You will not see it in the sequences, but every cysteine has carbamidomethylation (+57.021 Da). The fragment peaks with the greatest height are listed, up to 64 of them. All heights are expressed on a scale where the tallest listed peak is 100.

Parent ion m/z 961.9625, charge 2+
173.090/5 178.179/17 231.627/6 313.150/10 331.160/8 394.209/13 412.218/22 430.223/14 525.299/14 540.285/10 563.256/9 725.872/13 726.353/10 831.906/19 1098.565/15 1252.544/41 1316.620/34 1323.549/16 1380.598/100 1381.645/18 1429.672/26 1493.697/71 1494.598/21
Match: TAGTVIGAGAEAM(+15.99)LTDWDK
Conf.: 0.90
Runners-up: none close
Formula: C82H131N21O30S
Error: +0.7 ppm
Protein's organism: Drosophila melanogaster
Observed mass: 1921.910 Da
What each peak is: 173.090 b2, 313.150 b4-18, 331.160 b4, 412.218 b5-18, 430.223 b5, 525.299 b6-18, 1252.544 y11, 1380.598 y13, 1493.697 y14

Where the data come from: The analysed material came from Drosophila melanogaster. Sample details: strain: S2 cells; material: nuclear extract; extract: immunoprecipitation eluate. The proteins underwent trypsin digestion. The spectra were recorded on Orbitrap Fusion Lumos.